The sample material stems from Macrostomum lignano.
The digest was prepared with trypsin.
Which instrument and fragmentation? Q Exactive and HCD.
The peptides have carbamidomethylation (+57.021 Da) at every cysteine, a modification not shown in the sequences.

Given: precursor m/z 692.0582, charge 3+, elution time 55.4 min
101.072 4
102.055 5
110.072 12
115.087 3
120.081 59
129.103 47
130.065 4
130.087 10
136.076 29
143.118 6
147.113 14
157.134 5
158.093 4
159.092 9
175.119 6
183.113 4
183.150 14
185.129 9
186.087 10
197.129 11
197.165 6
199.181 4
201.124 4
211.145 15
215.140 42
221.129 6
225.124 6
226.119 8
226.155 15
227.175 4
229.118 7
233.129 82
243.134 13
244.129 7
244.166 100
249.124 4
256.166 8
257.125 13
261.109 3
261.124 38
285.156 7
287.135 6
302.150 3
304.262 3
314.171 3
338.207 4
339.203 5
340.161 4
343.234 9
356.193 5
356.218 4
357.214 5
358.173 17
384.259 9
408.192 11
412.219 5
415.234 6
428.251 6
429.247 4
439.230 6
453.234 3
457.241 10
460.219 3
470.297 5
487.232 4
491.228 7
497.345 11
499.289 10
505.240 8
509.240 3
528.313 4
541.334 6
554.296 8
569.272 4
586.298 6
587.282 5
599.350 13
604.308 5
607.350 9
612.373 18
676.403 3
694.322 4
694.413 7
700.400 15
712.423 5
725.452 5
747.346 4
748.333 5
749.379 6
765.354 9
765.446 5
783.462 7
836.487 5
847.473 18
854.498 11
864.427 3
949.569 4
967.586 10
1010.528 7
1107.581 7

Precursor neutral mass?
The value is 2073.153 Da, the product of (m/z − 1.00728) and 3.

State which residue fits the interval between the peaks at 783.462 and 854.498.
The two peaks differ by 71.036; this matches alanine (A), residue mass 71.037.

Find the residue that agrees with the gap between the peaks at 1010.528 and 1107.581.
The residue matching the gap of 97.053 is proline (P), residue mass 97.053.

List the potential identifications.
1. ELLDKLAALPYFTANAVPK | 0.99

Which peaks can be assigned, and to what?
* 102.055 = a1
* 120.081 = imm. F
* 129.103 = y1-18
* 130.087 = y1-17
* 136.076 = imm. Y
* 147.113 = y1
* 157.134 = internal-LA-28
* 158.093 = internal-AN-28
* 183.150 = internal-LP-28
* 185.129 = internal-LA
* 186.087 = internal-AN
* 197.129 = internal-VP
* 199.181 = internal-LL-28
* 201.124 = internal-LD-28
* 211.145 = internal-LP
* 215.140 = a2
* 221.129 = internal-FT-28
* 225.124 = b2-18
* 226.155 = y2-18
* 227.175 = internal-LL
* 229.118 = internal-LD
* 233.129 = internal-PY-28
* 243.134 = b2
* 244.129 = internal-DK
* 244.166 = y2
* 249.124 = internal-FT
* 256.166 = internal-LAA
* 257.125 = internal-ANA
* 261.124 = internal-PY
* 285.156 = internal-NAV
* 287.135 = internal-TAN
* 338.207 = b3-18
* 343.234 = y3
* 356.193 = internal-ANAV
* 356.218 = b3
* 357.214 = internal-LDK
* 358.173 = internal-TANA
* 384.259 = internal-KLAA
* 408.192 = internal-PYF
* 415.234 = y8-18^2
* 428.251 = internal-DKLA
* 453.234 = b4-18
* 470.297 = internal-LLDK
* 509.240 = internal-PYFT
* 528.313 = y5
* 554.296 = y10^2
* 694.322 = internal-PYFTAN
* 694.413 = b6-18
* 700.400 = y7
* 712.423 = b6
* 765.446 = b7-18
* 783.462 = b7
* 836.487 = b8-18
* 847.473 = y8
* 854.498 = b8
* 949.569 = b9-18
* 967.586 = b9
* 1010.528 = y9
* 1107.581 = y10